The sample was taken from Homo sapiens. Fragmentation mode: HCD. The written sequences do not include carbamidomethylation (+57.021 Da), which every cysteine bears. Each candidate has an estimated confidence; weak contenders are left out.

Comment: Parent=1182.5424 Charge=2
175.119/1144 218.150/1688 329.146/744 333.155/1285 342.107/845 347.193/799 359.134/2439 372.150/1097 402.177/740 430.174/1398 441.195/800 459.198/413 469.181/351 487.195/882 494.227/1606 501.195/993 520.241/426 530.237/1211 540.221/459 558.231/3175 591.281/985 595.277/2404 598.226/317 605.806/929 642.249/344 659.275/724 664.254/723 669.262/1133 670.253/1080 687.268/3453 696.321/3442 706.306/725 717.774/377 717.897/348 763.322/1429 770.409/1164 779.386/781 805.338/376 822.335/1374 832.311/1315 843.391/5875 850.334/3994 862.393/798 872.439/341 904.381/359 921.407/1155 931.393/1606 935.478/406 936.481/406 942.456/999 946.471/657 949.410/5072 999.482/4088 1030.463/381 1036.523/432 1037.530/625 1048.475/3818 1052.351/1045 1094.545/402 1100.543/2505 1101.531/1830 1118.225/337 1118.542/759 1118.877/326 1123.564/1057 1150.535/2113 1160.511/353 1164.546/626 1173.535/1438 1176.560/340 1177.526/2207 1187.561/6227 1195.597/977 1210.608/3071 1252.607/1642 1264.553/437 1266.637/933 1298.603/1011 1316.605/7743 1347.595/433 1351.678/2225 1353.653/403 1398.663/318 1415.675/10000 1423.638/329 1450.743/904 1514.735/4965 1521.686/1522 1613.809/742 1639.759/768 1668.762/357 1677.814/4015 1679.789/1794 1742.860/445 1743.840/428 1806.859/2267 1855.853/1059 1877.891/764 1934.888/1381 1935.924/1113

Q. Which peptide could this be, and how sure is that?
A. WGDAGAEYVVESTGVFTTM(+15.99)EKA (fairly confident, 95%)

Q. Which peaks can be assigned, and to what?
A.
- 218.150: y2 +KA
- 347.193: y3 +E
- 494.227: y4 +M(+15.99)
- 595.277: y5 +T
- 696.321: y6 +T
- 843.391: y7 +F
- 942.456: y8 +V
- 999.482: y9 +G
- 1100.543: y10 +T
- 1187.561: y11 +S
- 1316.605: y12 +E
- 1415.675: y13 +V
- 1514.735: y14 +V
- 1677.814: y15 +Y
- 1806.859: y16 +E
- 1877.891: y17 +A
- 1934.888: y18 +G
- 359.134: b3 +WGD
- 430.174: b4 +A
- 487.195: b5 +G
- 558.231: b6 +A
- 687.268: b7 +E
- 850.334: b8 +Y
- 949.410: b9 +V
- 1048.475: b10 +V
- 1177.526: b11 +E
- 1264.553: b12 +S
- 1521.686: b15 +TGV
- 1668.762: b16 +F
- 935.478: y9-CH4SO
- 1123.564: y11-CH4SO
- 1252.607: y12-CH4SO
- 1298.603: y12-H2O
- 1351.678: y13-CH4SO
- 1398.663: y13-NH3
- 1450.743: y14-CH4SO
- 1613.809: y15-CH4SO
- 1742.860: y16-CH4SO
- 469.181: b5-H2O
- 540.221: b6-H2O
- 669.262: b7-H2O
- 832.311: b8-H2O
- 931.393: b9-H2O
- 1030.463: b10-H2O
- 1347.595: b13-H2O
- 402.177: a4
- 459.198: a5
- 530.237: a6
- 659.275: a7
- 921.407: a9
- 1150.535: precursor-CH4SO++
- 1173.535: precursor-H2O++
- 329.146: int AGAE
- 936.481: y9-CH4SO iso1

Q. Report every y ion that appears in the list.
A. y2, y3, y4, y5, y6, y7, y8, y9, y10, y11, y12, y13, y14, y15, y16, y17 and y18.

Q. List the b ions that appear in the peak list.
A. b3, b4, b5, b6, b7, b8, b9, b10, b11, b12, b15 and b16.

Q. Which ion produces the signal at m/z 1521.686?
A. The peak at m/z 1521.686 is the ion b15, which here means the first 15 residues (WGDAGAEYVVESTGV), charge 1+.